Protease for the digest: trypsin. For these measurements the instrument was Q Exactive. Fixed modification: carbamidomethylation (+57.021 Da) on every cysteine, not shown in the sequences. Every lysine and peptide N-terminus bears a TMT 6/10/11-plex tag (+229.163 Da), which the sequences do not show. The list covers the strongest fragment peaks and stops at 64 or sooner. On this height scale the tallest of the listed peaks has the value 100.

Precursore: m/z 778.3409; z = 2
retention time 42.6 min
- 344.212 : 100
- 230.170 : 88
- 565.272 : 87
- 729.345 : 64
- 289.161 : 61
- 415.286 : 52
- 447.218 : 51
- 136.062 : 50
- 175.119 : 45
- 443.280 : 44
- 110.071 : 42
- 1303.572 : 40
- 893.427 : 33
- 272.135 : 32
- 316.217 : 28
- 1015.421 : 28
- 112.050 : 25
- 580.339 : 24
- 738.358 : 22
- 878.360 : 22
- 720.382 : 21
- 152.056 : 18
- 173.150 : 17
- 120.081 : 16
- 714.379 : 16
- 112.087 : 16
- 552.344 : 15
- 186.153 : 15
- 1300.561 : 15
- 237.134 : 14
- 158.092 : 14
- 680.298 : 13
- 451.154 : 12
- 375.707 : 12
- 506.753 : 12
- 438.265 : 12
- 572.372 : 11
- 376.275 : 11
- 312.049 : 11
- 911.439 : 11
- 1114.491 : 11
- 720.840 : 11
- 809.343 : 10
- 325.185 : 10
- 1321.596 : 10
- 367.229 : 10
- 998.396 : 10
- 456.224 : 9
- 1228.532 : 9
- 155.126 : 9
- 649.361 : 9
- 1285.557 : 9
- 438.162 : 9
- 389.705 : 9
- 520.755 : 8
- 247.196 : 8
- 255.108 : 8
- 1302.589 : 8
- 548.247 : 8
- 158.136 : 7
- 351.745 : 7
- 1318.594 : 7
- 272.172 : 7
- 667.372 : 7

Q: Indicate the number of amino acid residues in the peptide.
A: Residues: 10.

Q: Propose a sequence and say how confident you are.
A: NVHS[Phospho]EDFENR [99%]

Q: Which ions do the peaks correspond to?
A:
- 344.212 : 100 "b(1)"
- 230.170 : 88 "cleaved tag"
- 565.272 : 87 "y(4)"
- 729.345 : 64 "parent-H3PO4 2+"
- 289.161 : 61 "y(2)"
- 415.286 : 52 "a(2)"
- 447.218 : 51 "b(6)-H3PO4 2+"
- 136.062 : 50 "?"
- 175.119 : 45 "y(1)"
- 443.280 : 44 "b(2)"
- 110.071 : 42 "imm. H"
- 1303.572 : 40 "?"
- 893.427 : 33 "b(6)-H3PO4"
- 272.135 : 32 "y(2)-NH3"
- 316.217 : 28 "a(1)"
- 1015.421 : 28 "y(8)-H3PO4"
- 112.050 : 25 "?"
- 580.339 : 24 "b(3)"
- 738.358 : 22 "?"
- 878.360 : 22 "y(7)-H3PO4"
- 720.382 : 21 "?"
- 152.056 : 18 "?"
- 173.150 : 17 "?"
- 120.081 : 16 "imm. F"
- 714.379 : 16 "?"
- 112.087 : 16 "imm. R-NH3"
- 552.344 : 15 "a(3)"
- 186.153 : 15 "?"
- 1300.561 : 15 "?"
- 237.134 : 14 "internal VH"
- 158.092 : 14 "y(1)-NH3"
- 680.298 : 13 "y(5)"
- 451.154 : 12 "?"
- 375.707 : 12 "?"
- 506.753 : 12 "?"
- 438.265 : 12 "?"
- 572.372 : 11 "?"
- 376.275 : 11 "?"
- 312.049 : 11 "?"
- 911.439 : 11 "?"
- 1114.491 : 11 "y(9)-H3PO4"
- 720.840 : 11 "?"
- 809.343 : 10 "y(6)"
- 325.185 : 10 "?"
- 1321.596 : 10 "?"
- 367.229 : 10 "?"
- 998.396 : 10 "?"
- 456.224 : 9 "?"
- 1228.532 : 9 "?"
- 155.126 : 9 "?"
- 649.361 : 9 "b(4)-H3PO4"
- 1285.557 : 9 "?"
- 438.162 : 9 "?"
- 389.705 : 9 "b(5)-H3PO4 2+"
- 520.755 : 8 "b(7)-H3PO4 2+"
- 247.196 : 8 "?"
- 255.108 : 8 "?"
- 1302.589 : 8 "?"
- 548.247 : 8 "y(4)-NH3"
- 158.136 : 7 "?"
- 351.745 : 7 "?"
- 1318.594 : 7 "?"
- 272.172 : 7 "?"
- 667.372 : 7 "?"

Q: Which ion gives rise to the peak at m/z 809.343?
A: The ion y(6) accounts for m/z 809.343: the last 6 residues (EDFENR), charge 1+.